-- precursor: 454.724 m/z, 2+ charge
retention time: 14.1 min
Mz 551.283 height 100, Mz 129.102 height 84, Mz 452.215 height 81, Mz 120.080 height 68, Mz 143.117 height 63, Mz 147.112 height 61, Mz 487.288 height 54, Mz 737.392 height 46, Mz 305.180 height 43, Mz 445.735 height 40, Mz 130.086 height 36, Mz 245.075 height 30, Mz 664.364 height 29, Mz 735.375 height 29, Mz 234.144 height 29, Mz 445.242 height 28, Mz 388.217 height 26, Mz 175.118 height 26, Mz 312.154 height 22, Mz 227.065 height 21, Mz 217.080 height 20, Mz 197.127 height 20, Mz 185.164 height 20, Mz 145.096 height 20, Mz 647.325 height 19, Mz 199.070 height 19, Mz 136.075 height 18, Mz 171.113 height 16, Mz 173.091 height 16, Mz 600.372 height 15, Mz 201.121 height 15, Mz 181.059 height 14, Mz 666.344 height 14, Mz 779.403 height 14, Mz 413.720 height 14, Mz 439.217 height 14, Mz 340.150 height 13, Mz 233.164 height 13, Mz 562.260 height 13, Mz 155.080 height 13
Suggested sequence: EDIVM(+15.99)ASK
Certainty: firm, 99%
Alternatives: n/a
Modified residues: oxidation on M5; Formula: C37H65N9O15S; Intensity explained: 53%; Bond coverage: 6 of 7; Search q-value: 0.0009
Matched peaks:
551.283	y5
129.102	y1-H2O
452.215	y4
147.112	y1
487.288	y5-CH4SO
305.180	y3
130.086	y1-NH3
245.075	b2
664.364	y6
234.144	y2
388.217	y4-CH4SO
227.065	b2-H2O
217.080	a2
600.372	y6-CH4SO
439.217	b4-H2O
340.150	b3-H2O

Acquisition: The sample was obtained from Caenorhabditis elegans. Experimental condition: material: embryos; treatment: heat stress (26 °C); extract: GFP-Trap immunoprecipitation. The enzyme used for digestion was trypsin. The measurements used Orbitrap Exploris 480 as the mass spectrometer and HCD for fragmentation.